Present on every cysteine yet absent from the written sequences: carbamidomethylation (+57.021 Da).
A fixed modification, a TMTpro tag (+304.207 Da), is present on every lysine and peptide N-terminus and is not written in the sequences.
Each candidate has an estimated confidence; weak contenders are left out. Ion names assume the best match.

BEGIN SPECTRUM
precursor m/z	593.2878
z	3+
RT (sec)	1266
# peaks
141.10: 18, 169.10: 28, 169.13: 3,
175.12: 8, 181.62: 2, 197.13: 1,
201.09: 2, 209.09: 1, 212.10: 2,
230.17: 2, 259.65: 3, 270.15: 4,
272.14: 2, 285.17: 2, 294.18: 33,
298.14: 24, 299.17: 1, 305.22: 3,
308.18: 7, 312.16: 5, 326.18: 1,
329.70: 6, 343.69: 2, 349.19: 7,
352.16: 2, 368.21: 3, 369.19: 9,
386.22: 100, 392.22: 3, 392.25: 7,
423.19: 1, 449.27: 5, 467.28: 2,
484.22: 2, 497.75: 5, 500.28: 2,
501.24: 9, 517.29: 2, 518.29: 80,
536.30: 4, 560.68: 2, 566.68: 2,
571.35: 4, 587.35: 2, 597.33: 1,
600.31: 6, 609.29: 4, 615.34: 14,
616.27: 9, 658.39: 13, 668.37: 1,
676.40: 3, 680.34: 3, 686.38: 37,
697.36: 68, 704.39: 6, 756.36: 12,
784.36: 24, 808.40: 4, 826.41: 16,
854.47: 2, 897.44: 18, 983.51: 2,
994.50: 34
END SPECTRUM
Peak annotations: y1 at 175.12 | y3 at 386.22 | y4 at 501.24 | y5 at 600.31 | y6 at 697.36 | y6++ at 349.19 | y7 at 826.41 | y8 at 897.44 | y9 at 994.50 | y9++ at 497.75 | b1 at 392.25 | b2 at 449.27 | b3 at 616.27 | b5 at 784.36 | y2-NH3 at 272.14 | y3-H2O at 368.21 | y3-NH3 at 369.19 | y4-NH3 at 484.22 | y6-NH3 at 680.34 | y7-H2O at 808.40 | b3-H3PO4 at 518.29 | b4-H3PO4 at 615.34 | b5-H3PO4 at 686.38 | b7-H3PO4 at 854.47 | b8-H3PO4 at 983.51 | a5 at 756.36 | internal PA-CO at 141.10 | internal PA at 169.10 | internal PV-CO at 169.13 | internal PV at 197.13 | internal AE at 201.09 | internal PN at 212.10 | internal PAE at 298.14 | internal PVD at 312.16 | internal PAEPVD at 609.29 | tag ion at 305.22
Possible sequences: {"SGS[Phospho]PAPAEPVDPNR": "high, 99%"}
Mods: phosphorylation on S3; Calculated monoisotopic mass: 1776.8368 Da; Share of listed intensity explained: 83%; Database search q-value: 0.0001; Measured neutral mass: 1776.842 Da

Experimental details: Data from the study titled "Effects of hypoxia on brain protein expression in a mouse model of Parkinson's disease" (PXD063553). Species: Mus musculus. Sample conditions: strain: C57BL/6J; material: substantia nigra; extract: phosphopeptide enrichment (Fe-NTA); method: TMTpro multiplex, Orbitrap LC-MS/MS; mixed conditions: alpha-synuclein monomer or preformed fibril injection, normoxia (21% oxygen) or hypoxia (11% oxygen). Cleaved with trypsin. Frag. method: HCD.